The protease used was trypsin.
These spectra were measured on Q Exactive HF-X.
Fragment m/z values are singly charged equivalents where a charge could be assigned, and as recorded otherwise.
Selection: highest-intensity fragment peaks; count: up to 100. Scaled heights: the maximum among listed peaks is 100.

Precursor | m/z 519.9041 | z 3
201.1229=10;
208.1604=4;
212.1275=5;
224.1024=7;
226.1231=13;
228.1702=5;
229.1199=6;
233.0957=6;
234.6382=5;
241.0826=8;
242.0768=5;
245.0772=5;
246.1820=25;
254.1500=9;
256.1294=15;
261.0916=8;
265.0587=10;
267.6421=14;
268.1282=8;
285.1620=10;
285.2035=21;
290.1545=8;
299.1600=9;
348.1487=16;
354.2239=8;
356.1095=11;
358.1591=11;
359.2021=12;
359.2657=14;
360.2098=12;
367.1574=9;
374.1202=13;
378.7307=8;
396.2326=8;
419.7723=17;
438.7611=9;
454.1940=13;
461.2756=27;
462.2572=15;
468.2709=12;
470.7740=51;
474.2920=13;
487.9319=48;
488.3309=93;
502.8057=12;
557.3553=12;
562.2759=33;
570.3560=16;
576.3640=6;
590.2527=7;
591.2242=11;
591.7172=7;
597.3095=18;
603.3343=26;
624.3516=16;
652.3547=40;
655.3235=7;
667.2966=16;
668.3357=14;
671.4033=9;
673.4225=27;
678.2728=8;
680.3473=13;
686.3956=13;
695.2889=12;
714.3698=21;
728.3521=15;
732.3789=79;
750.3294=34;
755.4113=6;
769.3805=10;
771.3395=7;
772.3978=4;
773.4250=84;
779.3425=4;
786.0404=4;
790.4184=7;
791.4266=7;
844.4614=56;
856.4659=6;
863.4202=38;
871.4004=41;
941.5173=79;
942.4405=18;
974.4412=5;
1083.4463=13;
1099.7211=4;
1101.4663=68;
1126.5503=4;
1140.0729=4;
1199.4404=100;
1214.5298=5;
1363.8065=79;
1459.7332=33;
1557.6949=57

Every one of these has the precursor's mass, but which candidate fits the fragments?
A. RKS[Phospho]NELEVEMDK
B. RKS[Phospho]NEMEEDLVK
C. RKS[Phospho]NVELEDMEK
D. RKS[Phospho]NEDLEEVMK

Option B.

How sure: 99%
Labelled peaks:
| m/z | ion |
|---|---|
| 228.1702 | y2-H2O |
| 234.6382 | b4-H3PO4^2+ |
| 246.1820 | y2 |
| 285.2035 | b2 |
| 299.1600 | b5-H3PO4^2+ |
| 348.1487 | b5^2+ |
| 354.2239 | b3-H3PO4 |
| 356.1095 | internal EED-H2O |
| 358.1591 | internal EDL |
| 359.2657 | y3 |
| 374.1202 | internal EED |
| 468.2709 | b4-H3PO4 |
| 474.2920 | y4 |
| 591.2242 | b9-H2O^2+ |
| 591.7172 | b9-NH3^2+ |
| 597.3095 | b5-H3PO4 |
| 603.3343 | y5 |
| 667.2966 | a5 |
| 695.2889 | b5 |
| 714.3698 | y6-H2O |
| 728.3521 | b6-H3PO4 |
| 732.3789 | y6 |
| 863.4202 | y7 |
| 1101.4663 | b9-H3PO4 |
| 1199.4404 | b9 |
| 1557.6949 | parent |